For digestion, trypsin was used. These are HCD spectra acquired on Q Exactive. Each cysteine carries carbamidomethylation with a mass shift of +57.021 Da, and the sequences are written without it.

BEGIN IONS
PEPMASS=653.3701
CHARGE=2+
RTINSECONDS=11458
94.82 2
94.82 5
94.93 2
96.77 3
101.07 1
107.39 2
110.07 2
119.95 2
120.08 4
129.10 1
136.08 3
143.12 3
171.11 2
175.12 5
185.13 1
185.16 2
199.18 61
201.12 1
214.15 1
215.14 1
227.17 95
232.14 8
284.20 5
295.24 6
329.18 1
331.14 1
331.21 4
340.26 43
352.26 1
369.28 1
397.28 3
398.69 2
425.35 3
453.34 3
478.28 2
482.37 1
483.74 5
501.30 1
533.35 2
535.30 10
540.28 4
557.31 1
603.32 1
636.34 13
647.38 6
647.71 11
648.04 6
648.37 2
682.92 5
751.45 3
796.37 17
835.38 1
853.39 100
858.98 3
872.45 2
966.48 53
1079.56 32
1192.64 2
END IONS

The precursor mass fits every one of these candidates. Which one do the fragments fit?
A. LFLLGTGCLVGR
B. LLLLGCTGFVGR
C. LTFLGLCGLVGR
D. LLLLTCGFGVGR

It's B: LLLLGCTGFVGR. Matched ions (b and y): 4 for A, 17 for B, 5 for C and 13 for D.

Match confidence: high
Peak labels: 175.12 y1; 232.14 y2; 331.21 y3; 478.28 y4; 535.30 y5; 636.34 y6; 796.37 y7; 398.69 y7²⁺; 853.39 y8; 966.48 y9; 483.74 y9²⁺; 1079.56 y10; 540.28 y10²⁺; 1192.64 y11; 227.17 b2; 340.26 b3; 453.34 b4; 835.38 y8-H2O; 199.18 a2; 425.35 a4; 143.12 internal LG-CO; 171.11 internal LG; 284.20 internal LLG; 331.14 internal LGC; 397.28 internal LLLG; 120.08 F immonium